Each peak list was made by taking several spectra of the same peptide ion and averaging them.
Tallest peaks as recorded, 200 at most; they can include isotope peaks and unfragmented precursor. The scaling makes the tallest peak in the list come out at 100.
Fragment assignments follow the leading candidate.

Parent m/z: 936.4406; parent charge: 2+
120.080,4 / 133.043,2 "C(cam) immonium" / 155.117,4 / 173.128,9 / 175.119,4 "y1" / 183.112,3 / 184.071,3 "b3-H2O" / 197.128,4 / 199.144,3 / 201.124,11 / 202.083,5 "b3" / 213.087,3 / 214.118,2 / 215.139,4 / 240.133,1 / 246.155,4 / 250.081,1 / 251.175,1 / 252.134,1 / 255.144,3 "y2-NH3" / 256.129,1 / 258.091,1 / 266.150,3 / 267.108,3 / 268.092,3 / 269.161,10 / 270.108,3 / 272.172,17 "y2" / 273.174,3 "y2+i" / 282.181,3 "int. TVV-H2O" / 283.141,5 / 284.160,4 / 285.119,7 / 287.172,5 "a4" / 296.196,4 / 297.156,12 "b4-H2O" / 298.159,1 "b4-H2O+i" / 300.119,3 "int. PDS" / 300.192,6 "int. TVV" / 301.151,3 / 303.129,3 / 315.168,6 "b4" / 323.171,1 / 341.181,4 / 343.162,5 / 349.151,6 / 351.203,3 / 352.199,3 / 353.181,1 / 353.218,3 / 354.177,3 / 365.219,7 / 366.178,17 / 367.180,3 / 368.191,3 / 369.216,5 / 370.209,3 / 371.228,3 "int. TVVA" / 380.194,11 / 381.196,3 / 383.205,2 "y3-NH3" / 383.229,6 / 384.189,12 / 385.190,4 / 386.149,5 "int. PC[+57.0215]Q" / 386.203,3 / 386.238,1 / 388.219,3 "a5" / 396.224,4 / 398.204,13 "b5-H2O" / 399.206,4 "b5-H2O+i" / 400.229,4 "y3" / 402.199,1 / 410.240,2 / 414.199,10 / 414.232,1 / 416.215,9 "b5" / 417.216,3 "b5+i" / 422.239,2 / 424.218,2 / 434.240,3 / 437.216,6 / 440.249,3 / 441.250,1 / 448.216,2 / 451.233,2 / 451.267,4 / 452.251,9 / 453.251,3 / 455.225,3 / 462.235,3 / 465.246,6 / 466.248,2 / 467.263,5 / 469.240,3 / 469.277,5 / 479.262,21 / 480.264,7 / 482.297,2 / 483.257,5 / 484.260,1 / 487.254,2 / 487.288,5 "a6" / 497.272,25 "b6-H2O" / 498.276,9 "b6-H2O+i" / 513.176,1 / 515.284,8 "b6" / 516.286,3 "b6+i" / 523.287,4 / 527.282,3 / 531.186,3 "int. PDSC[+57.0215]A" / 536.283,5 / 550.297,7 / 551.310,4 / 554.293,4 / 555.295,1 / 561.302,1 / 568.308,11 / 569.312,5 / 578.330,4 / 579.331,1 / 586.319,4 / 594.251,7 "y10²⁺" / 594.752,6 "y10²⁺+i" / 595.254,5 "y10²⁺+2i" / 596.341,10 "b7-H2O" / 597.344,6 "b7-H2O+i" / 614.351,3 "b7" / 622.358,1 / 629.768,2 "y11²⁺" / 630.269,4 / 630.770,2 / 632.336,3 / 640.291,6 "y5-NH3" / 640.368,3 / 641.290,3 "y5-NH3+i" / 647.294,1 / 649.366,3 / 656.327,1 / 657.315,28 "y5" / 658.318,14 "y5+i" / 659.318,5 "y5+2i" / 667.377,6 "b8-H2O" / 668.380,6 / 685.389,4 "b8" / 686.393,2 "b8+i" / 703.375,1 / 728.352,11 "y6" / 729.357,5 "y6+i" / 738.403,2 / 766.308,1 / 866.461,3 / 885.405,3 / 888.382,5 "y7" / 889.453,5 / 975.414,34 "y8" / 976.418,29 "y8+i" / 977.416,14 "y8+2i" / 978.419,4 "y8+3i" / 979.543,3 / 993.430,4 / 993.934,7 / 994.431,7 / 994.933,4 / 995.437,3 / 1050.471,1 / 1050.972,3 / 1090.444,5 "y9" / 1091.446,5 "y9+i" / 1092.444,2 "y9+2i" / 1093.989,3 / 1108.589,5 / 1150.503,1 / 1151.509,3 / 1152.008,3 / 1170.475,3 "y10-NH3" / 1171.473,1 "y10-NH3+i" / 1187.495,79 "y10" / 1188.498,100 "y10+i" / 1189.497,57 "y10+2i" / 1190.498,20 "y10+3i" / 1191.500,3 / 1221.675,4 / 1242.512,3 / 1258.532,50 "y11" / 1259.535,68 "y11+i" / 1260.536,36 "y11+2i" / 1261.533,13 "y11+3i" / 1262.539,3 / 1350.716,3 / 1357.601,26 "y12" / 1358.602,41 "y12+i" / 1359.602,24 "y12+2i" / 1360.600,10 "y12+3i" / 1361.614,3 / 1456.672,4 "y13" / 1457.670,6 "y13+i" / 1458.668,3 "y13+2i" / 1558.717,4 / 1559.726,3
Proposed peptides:
* GGSITVVAPDSC[+57.0215]APC[+57.0215]QPR, probability 99%
Modified residues: carbamidomethylation on C12 and carbamidomethylation on C15
Source protein: Keratin, type II cuticular Hb5 (KRT85, P78386)
Residues: 475-492
Taxon: Homo sapiens
Order taken from the database: G1-S3, P14-C15

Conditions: The sample material stems from Homo sapiens. MS2 fragmentation method: HCD.